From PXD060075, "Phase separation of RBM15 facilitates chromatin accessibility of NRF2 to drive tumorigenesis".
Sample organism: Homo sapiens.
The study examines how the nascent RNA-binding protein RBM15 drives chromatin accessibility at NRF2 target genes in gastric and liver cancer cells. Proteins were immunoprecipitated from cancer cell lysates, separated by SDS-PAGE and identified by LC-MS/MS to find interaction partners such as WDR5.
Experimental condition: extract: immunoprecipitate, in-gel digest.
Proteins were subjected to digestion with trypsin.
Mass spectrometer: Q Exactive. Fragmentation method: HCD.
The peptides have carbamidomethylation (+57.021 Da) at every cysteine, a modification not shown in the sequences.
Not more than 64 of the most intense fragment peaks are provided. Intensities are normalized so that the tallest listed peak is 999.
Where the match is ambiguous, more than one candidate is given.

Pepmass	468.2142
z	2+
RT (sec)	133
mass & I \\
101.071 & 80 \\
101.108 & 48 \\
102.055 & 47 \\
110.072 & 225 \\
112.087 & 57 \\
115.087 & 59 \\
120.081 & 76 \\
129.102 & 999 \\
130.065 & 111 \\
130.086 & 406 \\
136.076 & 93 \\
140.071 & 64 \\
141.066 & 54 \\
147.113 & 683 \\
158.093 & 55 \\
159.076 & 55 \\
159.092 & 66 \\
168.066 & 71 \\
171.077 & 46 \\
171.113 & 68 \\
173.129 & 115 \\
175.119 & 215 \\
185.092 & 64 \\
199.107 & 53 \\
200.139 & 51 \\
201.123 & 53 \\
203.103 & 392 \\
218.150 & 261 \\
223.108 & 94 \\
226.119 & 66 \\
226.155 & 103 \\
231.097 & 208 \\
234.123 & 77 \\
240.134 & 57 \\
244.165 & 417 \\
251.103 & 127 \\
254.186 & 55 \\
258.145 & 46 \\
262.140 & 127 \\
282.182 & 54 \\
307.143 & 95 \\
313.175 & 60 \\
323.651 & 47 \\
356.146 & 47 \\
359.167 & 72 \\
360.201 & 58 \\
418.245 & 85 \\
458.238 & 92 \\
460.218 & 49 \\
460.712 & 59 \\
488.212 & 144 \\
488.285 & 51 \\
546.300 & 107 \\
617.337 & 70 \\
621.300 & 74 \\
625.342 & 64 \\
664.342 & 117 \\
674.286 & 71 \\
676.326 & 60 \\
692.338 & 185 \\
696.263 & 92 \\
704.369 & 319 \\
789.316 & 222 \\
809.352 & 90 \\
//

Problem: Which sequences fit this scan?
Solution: SRDEWDK
Assignment confidence: 0.95
Lower-ranked matches: none

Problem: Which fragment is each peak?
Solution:
immonium K	101.11
immonium E	102.06
immonium R-NH3	112.09
y1-H2O	129.10
y1-NH3	130.09
y1	147.11
immonium W	159.09
y2	262.14
b3	359.17
a4	460.22
b4	488.21
b5	674.29
b6	789.32

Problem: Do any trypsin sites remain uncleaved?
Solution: Total missed: 1 (after R2).

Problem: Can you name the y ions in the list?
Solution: y1 and y2.